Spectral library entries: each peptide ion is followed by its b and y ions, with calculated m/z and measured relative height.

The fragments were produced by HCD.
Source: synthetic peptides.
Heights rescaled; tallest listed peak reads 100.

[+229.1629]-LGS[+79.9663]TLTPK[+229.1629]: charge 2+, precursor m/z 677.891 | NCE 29
343.254 : 23 (b1) / 376.276 : 11 (y1) / 400.276 : 13 (b2) / 473.328 : 100 (y2) / 567.274 : 3 (b3) /
574.376 : 30 (y3) / 687.460 : 15 (y4) / 781.406 : 8 (b5) / 788.508 : 34 (y5) / 882.453 : 5 (b6) /
955.506 : 1 (y6) / 1012.528 : 3 (y7)

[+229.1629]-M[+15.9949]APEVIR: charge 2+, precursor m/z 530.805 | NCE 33
175.119 : 100 (y1) / 288.203 : 2 (y2) / 377.206 : 15 (b1) / 387.271 : 48 (y3) / 448.243 : 13 (b2) /
613.367 : 21 (y5) / 674.338 : 26 (b4) / 684.404 : 27 (y6) / 773.406 : 33 (b5) / 886.491 : 14 (b6)

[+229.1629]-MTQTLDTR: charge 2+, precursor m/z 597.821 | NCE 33
175.119 : 8 (y1) / 276.167 : 100 (y2) / 361.211 : 6 (b1) / 462.258 : 3 (b2) / 590.317 : 4 (b3) /
691.365 : 5 (b4) / 804.449 : 4 (b5) / 834.432 : 4 (y7) / 919.476 : 55 (b6) / 1020.523 : 2 (b7)

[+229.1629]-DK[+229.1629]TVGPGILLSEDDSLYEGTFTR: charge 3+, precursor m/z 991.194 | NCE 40
175.119 : 11 (y1) / 276.167 : 2 (y2) / 345.197 : 9 (b1) / 351.731 : 3 (b2++) / 402.255 : 12 (b3++) /
423.235 : 3 (y3) / 451.789 : 17 (b4++) / 480.300 : 28 (b5++) / 524.283 : 2 (y4) / 528.826 : 8 (b6++) /
537.267 : 1 (y9++) / 557.337 : 100 (b7++) / 581.304 : 21 (y5) / 613.879 : 51 (b8++) / 670.421 : 26 (b9++) /
702.455 : 4 (b2) / 710.347 : 6 (y6) / 726.963 : 5 (b10++) / 770.479 : 2 (b11++) / 803.503 : 8 (b3) /
873.410 : 8 (y7) / 902.571 : 6 (b4) / 950.027 : 2 (b14++) / 959.593 : 8 (b5) / 986.494 : 4 (y8) /
1073.526 : 17 (y9) / 1113.667 : 6 (b7) / 1188.553 : 8 (y10) / 1226.751 : 3 (b8) / 1303.580 : 5 (y11) /
1339.835 : 1 (b9) / 1432.623 : 3 (y12) / 1519.655 : 8 (y13) / 1632.739 : 4 (y14) / 1745.823 : 2 (y15)

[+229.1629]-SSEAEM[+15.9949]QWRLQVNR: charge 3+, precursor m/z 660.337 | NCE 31
175.119 : 71 (y1) / 289.162 : 12 (y2) / 317.202 : 15 (b1) / 388.230 : 13 (y3) / 393.241 : 3 (y6++) /
404.234 : 7 (b2) / 486.280 : 11 (y7++) / 516.289 : 22 (y4) / 533.277 : 43 (b3) / 550.310 : 15 (y8++) /
604.314 : 39 (b4) / 623.827 : 42 (y9++) / 629.373 : 41 (y5) / 675.819 : 12 (b9++) / 723.867 : 21 (y11++) /
732.361 : 13 (b10++) / 733.357 : 100 (b5) / 788.388 : 8 (y12++) / 796.390 : 38 (b11++) / 831.904 : 16 (y13++) /
845.925 : 17 (b12++) / 902.946 : 63 (b13++) / 1008.451 : 15 (b7) / 1350.631 : 3 (b9)

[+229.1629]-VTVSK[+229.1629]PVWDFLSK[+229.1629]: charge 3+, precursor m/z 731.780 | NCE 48
329.239 : 100 (b1) / 376.276 : 54 (y1) / 430.286 : 85 (b2) / 463.308 : 78 (y2) / 487.326 : 31 (b5++) /
529.355 : 39 (b3) / 535.852 : 4 (b6++) / 576.392 : 21 (y3) / 585.387 : 10 (b7++) / 616.387 : 27 (b4) /
678.426 : 2 (b8++) / 723.460 : 36 (y4) / 735.940 : 22 (b9++) / 809.474 : 3 (b10++) / 838.487 : 15 (y5) /
973.645 : 5 (b5) / 1024.567 : 12 (y6) / 1123.635 : 1 (y7) / 1169.766 : 2 (b7) / 1220.688 : 13 (y8)

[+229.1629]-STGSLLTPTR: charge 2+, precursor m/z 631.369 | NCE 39
175.119 : 87 (y1) / 276.167 : 3 (y2) / 317.202 : 33 (b1) / 373.219 : 36 (y3) / 418.250 : 16 (b2) /
474.267 : 13 (y4) / 475.271 : 13 (b3) / 562.303 : 55 (b4) / 587.351 : 15 (y5) / 675.387 : 100 (b5) /
700.435 : 6 (y6) / 787.467 : 8 (y7) / 788.472 : 70 (b6) / 844.489 : 17 (y8) / 889.519 : 44 (b7) /
945.536 : 21 (y9)

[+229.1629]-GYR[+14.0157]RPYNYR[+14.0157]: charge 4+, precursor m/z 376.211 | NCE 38
189.135 : 100 (y1) / 287.192 : 45 (b1) / 310.690 : 54 (b3++) / 352.198 : 78 (y2) / 363.682 : 6 (y5++) /
384.215 : 8 (b7+++) / 441.733 : 20 (y6++) / 450.255 : 15 (b2) / 466.241 : 64 (y3) / 518.798 : 7 (b6++) /
629.304 : 25 (y4) / 726.357 : 33 (y5)

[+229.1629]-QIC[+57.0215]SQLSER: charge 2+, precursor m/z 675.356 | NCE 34
175.119 : 100 (y1) / 304.162 : 7 (y2) / 358.229 : 88 (b1) / 391.194 : 11 (y3) / 471.313 : 34 (b2) /
504.278 : 7 (y4) / 631.344 : 20 (b3) / 632.336 : 7 (y5) / 718.376 : 11 (b4) / 719.368 : 12 (y6) /
846.434 : 27 (b5) / 879.399 : 19 (y7) / 959.518 : 17 (b6) / 992.483 : 28 (y8) / 1046.550 : 8 (b7) /
1175.593 : 13 (b8)

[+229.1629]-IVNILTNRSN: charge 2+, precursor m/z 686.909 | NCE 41
133.061 : 8 (y1) / 220.093 : 5 (y2) / 343.254 : 65 (b1) / 376.194 : 5 (y3) / 442.323 : 29 (b2) /
490.237 : 4 (y4) / 556.366 : 100 (b3) / 577.366 : 17 (b8++) / 591.284 : 8 (y5) / 620.882 : 7 (b9++) /
669.450 : 79 (b4) / 704.369 : 13 (y6) / 782.534 : 35 (b5) / 817.453 : 14 (y7) / 883.581 : 9 (b6) /
931.496 : 19 (y8) / 997.624 : 7 (b7) / 1030.564 : 39 (y9)

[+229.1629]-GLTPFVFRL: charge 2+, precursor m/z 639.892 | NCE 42
132.102 : 2 (y1) / 287.192 : 40 (b1) / 288.203 : 12 (y2) / 400.276 : 42 (b2) / 435.271 : 6 (y3) /
501.323 : 100 (b3) / 534.340 : 3 (y4) / 574.345 : 7 (b8++) / 598.376 : 2 (b4) / 681.408 : 3 (y5) /
745.445 : 65 (b5) / 778.461 : 18 (y6) / 844.513 : 22 (b6) / 879.509 : 7 (y7) / 991.581 : 5 (b7) /
992.593 : 6 (y8)